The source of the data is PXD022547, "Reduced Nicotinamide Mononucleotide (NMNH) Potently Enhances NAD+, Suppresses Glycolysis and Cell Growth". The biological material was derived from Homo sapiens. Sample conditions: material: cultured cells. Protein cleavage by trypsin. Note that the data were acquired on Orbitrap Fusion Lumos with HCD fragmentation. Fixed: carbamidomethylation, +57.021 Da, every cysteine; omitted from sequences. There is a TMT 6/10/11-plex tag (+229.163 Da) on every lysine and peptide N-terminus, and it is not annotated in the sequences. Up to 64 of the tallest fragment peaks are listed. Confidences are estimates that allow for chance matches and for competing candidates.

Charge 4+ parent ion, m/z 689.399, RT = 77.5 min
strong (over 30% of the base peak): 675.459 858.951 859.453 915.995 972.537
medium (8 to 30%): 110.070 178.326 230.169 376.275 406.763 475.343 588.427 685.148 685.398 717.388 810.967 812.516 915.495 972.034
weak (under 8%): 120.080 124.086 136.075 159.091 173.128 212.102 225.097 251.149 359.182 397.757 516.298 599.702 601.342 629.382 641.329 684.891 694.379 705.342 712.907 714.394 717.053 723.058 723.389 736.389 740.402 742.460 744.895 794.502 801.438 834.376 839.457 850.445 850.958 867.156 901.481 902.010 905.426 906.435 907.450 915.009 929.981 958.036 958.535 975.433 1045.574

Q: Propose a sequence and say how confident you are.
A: AQSLLSTDREASIDILHSIVK [99%]

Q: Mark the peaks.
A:
859.453  b14(2+)+i
858.951  b14(2+)
675.459  y4
110.070  H immonium
475.343  y2
376.275  y1
915.495  b15(2+)
685.398  prec-NH3(4+)+i
972.034  b16(2+)
588.427  y3
685.148  prec-NH3(4+)
230.169  cleaved tag
406.763  y5(2+)
812.516  y5
397.757  y5-H2O(2+)
744.895  b12(2+)
225.097  internal-HS
629.382  b4
794.502  y5-H2O
516.298  b3
742.460  b5
251.149  internal-LH
801.438  b13(2+)
850.445  b14-NH3(2+)
1045.574  b8
684.891  prec-H2O(4+)
736.389  b12-NH3(2+)
601.342  b9(2+)
723.058  b18(3+)

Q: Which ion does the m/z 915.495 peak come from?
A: m/z 915.495 represents b15(2+), namely the first 15 residues (AQSLLSTDREASIDI), charge 2+.

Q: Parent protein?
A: 26S proteasome non-ATPase regulatory subunit 11 (PSMD11, O00231), residues 12 to 32.

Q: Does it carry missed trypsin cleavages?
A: n = 1; after R9.